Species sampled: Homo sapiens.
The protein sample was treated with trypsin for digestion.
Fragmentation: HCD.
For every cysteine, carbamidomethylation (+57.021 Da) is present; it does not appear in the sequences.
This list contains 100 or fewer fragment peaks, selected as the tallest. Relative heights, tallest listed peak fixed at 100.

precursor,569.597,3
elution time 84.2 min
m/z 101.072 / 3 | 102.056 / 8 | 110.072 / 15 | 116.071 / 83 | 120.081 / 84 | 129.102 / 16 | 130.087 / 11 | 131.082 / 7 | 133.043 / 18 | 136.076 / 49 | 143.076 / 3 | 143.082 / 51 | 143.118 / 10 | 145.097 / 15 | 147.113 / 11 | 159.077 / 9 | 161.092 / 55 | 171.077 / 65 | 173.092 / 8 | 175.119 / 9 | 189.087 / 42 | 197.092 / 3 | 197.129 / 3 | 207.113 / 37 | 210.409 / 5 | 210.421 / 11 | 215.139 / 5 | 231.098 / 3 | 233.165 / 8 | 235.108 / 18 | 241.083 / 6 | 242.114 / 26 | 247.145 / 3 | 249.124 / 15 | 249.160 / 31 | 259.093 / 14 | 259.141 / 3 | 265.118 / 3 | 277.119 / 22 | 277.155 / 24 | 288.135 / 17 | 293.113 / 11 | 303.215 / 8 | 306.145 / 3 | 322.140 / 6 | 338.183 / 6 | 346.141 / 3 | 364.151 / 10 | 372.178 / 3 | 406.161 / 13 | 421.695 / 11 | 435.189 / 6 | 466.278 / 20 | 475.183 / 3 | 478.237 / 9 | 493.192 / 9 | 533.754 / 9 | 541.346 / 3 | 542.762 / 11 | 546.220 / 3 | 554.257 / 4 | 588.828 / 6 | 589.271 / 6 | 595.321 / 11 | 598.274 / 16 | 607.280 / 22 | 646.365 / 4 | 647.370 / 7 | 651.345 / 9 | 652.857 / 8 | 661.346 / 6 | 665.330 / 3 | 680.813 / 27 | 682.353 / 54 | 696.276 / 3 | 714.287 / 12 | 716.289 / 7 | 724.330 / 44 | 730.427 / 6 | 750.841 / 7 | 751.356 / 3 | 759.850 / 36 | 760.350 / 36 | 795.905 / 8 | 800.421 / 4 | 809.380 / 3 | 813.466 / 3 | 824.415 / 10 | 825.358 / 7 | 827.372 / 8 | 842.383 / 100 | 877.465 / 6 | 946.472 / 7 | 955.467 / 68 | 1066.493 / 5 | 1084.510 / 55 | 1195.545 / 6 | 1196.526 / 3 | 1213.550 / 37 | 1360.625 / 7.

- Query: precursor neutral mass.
  Using (m/z − 1.00728) × 3, the mass is 1705.769 Da.

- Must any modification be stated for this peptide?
  No.

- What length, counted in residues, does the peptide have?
  Number of residues: 14.

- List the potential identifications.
  STASFEELCSEYRK [0.99]

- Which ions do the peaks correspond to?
  imm. E 102.056, imm. F 120.081, y1-H2O 129.102, y1-NH3 130.087, internal AS-CO 131.082, imm. C(cam) 133.043, imm. Y 136.076, internal TA-CO 145.097, y1 147.113, internal AS 159.077, a2 161.092, b2-H2O 171.077, internal TA 173.092, b2 189.087, internal SF-CO 207.113, internal EE-CO 231.098, internal SF 235.108, internal EE-H2O 241.083, b3-H2O 242.114, internal FE-CO 249.124, internal EE 259.093, internal EY-CO 265.118, internal FE 277.119, internal ASF-H2O 288.135, internal EY 293.113, y2 303.215, internal ASF 306.145, internal SFE-H2O 346.141, internal SFE 364.151, internal EEL 372.178, internal FEE 406.161, y6++ 421.695, internal ASFE 435.189, y3 466.278, y7++ 478.237, internal SFEE 493.192, y8-H2O++ 533.754, y8++ 542.762, y4 595.321, y9-H2O++ 598.274, y9++ 607.280, y5-NH3 665.330, y10++ 680.813, y5 682.353, y11++ 724.330, y12-H2O++ 750.841, y12++ 759.850, y12++ M+1 760.350, y6-NH3 825.358, y6 842.383, y7 955.467, y8-H2O 1066.493, y8 1084.510, y9-H2O 1195.545, y9-NH3 1196.526, y9 1213.550, y10 1360.625